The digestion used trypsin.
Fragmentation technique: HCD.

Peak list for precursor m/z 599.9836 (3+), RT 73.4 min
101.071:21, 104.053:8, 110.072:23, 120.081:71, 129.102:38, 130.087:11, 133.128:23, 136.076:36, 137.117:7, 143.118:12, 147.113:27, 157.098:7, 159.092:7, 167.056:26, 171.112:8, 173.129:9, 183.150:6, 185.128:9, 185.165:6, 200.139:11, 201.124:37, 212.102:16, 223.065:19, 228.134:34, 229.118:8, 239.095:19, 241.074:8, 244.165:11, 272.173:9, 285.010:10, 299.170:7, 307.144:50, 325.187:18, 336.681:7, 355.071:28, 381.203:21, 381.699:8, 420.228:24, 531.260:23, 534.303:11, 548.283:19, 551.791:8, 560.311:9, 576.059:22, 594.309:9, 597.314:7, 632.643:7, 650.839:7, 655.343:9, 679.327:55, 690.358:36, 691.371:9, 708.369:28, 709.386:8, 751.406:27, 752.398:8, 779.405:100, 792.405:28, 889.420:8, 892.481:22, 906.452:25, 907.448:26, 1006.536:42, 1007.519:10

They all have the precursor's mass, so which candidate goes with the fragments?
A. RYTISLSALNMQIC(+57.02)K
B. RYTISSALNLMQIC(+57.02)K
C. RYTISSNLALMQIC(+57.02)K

Best fit: B

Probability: 99%
Peak assignments: imm Q (101.071), imm M (104.053), y1-H2O (129.102), y1-NH3 (130.087), imm Y (136.076), y1 (147.113), internal-IS-CO (173.129), internal-AL (185.128), internal-LN-CO (200.139), internal-IS (201.124), internal-LN (228.134), internal-ALN (299.170), y2 (307.144), b7-H2O++ (381.203), y3 (420.228), y4-NH3 (531.260), b4 (534.303), y4 (548.283), b10++ (560.311), p-NH3+++ (594.309), y5 (679.327), b6-H2O (690.358), b6 (708.369), a7 (751.406), b7 (779.405), y6 (792.405), y7-NH3 (889.420), b8 (892.481), y7 (906.452), y7 isotope (907.448), b9 (1006.536)